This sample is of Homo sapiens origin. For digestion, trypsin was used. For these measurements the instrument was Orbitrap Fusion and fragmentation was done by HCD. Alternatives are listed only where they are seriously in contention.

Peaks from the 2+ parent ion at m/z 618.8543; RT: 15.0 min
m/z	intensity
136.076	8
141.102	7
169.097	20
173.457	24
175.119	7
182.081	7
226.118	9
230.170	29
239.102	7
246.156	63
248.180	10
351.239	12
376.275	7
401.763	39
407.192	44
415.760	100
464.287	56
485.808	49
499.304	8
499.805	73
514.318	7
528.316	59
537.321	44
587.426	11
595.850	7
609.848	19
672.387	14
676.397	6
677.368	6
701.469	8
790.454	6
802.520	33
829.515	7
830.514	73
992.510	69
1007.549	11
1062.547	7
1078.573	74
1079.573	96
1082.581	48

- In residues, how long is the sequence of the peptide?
  It has 8 residues.

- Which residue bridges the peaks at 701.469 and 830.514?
  Gap 129.045: glutamate (E), residue mass 129.043.

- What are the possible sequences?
  [TMT6plex]-K[TMT6plex]GGEPAGY - very strong, 99%

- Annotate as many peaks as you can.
  415.760: b4(2+)
499.805: b6(2+)
830.514: b4
528.316: b7(2+)
464.287: b5(2+)
407.192: y4
802.520: a4
230.170: intact tag
609.848: p-H2O(2+)
587.426: b1
226.118: int. PAG
136.076: imm(Y)
701.469: b3
182.081: y1
239.102: y2

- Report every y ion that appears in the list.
  y1, y2 and y4.

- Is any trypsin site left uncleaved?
  missed=1; after K1.

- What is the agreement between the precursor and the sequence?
  Error in ppm: +2.0 (calculated m/z 618.8531).

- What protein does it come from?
  Glutathione hydrolase 1 proenzyme (GGT1, P19440), residues 562 to 569 (other genes whose proteins hold it: 5).